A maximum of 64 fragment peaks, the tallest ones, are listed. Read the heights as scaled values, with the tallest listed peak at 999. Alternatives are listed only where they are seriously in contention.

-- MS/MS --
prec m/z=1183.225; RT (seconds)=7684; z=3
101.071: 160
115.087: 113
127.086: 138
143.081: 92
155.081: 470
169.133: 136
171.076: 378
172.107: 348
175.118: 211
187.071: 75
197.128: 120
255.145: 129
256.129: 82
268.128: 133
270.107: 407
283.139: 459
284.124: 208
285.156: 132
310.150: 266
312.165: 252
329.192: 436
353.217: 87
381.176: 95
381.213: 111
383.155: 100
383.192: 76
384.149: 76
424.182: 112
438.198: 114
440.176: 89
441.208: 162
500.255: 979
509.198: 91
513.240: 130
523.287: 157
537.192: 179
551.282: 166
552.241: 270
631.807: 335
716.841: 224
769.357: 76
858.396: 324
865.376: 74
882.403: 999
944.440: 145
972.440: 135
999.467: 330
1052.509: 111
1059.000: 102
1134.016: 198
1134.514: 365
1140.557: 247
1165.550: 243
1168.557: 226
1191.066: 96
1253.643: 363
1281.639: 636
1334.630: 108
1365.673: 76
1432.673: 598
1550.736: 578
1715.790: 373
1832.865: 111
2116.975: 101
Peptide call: GEP(ox)GRP(ox)ASSTPVLPGDPGQPGEP(ox)GPP(ox)GLP(ox)GPDGNPGR (confidence 40%); or another sequence or form (confidence 60%)
Peak assignments: 101.071 (imm(Q)) | 127.086 (internal PG-CO) | 143.081 (internal P(ox)G-CO) | 155.081 (internal PG) | 169.133 (internal PV-CO) | 171.076 (internal P(ox)G) | 175.118 (y1) | 187.071 (b2) | 197.128 (internal PV) | 268.128 (internal P(ox)GP) | 270.107 (internal PGD) | 283.139 (internal PGQ) | 284.124 (internal PGE) | 312.165 (y3-NH3) | 329.192 (y3) | 381.176 (internal P(ox)GPP(ox)) | 381.213 (internal PP(ox)GL) | 383.155 (internal P(ox)GPD) | 383.192 (internal LPGD) | 384.149 (internal PDGN) | 424.182 (internal PGDPG) | 438.198 (internal P(ox)GPP(ox)G) | 440.176 (internal P(ox)GPDG) | 500.255 (y5) | 513.240 (b5) | 551.282 (internal P(ox)GPP(ox)GL) | 552.241 (internal PGDPGQ) | 631.807 (y13²⁺) | 716.841 (y15²⁺) | 769.357 (y8) | 858.396 (y18²⁺) | 865.376 (y9-NH3) | 882.403 (y9) | 944.440 (a10) | 972.440 (b10) | 999.467 (y21²⁺) | 1052.509 (y11) | 1134.016 (y24²⁺) | 1134.514 (y24²⁺ iso1) | 1140.557 (a12) | 1165.550 (y12) | 1168.557 (b12) | 1253.643 (a13) | 1281.639 (b13) | 1432.673 (y15) | 1550.736 (b16) | 1715.790 (y18) | 1832.865 (b19)

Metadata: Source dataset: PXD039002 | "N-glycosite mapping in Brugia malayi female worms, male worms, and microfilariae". Derived from Brugia malayi. Sample conditions: material: whole worms; time: adult male; treatment: PNGase F deglycosylation in 18O water; extract: total tryptic peptides (no enrichment). Proteolytic enzyme: trypsin. Mass spectrometer: Q Exactive.